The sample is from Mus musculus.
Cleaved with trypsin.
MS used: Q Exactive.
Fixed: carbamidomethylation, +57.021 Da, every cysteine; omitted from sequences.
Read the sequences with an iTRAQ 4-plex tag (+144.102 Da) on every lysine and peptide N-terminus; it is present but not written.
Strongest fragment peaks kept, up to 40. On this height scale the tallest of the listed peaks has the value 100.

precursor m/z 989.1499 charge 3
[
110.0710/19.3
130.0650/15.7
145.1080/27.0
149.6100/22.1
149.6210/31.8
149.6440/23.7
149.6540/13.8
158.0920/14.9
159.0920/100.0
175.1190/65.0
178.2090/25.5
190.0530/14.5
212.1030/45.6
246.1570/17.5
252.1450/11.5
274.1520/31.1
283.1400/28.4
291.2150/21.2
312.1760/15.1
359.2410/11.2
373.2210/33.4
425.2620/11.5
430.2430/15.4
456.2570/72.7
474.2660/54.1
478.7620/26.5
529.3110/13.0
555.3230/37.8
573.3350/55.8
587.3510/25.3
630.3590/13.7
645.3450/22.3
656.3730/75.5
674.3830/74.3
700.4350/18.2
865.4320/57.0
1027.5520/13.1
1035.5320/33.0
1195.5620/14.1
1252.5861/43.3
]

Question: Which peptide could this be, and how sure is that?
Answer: EVTVTPNAAWGGEGSLGCGIGYGYLHR 99%

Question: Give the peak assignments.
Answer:
175.1190 y1 +R
312.1760 y2 +H
425.2620 y3 +L
645.3450 y5 +GY
865.4320 y7 +GY
1035.5320 y9 +GI
1195.5620 y10 +C
1252.5861 y11 +G
274.1520 b1 +E
373.2210 b2 +V
474.2660 b3 +T
573.3350 b4 +V
674.3830 b5 +T
1027.5520 b9
158.0920 y1-NH3
456.2570 b3-H2O
555.3230 b4-H2O
656.3730 b5-H2O
246.1570 a1
212.1030 int PN
283.1400 int PNA
110.0710 H immonium
159.0920 W immonium
145.1080 tag ion